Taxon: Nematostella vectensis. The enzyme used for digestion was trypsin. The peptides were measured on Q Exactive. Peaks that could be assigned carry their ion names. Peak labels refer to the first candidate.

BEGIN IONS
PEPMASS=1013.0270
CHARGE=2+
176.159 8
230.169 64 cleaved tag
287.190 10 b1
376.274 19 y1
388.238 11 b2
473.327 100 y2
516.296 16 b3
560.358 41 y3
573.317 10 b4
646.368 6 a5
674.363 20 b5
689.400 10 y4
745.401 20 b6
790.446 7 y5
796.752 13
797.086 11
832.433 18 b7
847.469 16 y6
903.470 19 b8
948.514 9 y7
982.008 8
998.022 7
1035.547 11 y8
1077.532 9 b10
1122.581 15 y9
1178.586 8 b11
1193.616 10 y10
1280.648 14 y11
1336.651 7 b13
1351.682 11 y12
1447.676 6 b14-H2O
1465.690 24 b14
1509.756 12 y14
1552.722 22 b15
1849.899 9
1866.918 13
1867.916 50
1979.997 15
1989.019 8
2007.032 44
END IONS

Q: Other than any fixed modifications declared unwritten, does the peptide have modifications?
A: Yes. Present: a TMT 6/10/11-plex tag on the N-terminus and a TMT 6/10/11-plex tag on K17.

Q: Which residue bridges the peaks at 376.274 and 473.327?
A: For a gap of 97.053, the match is proline (P), with residue mass 97.053.

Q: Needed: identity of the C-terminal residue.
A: Lysine, K.

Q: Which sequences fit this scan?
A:
  (+229.16)-GTQGTASASSTGTESPK(+229.16) (0.99)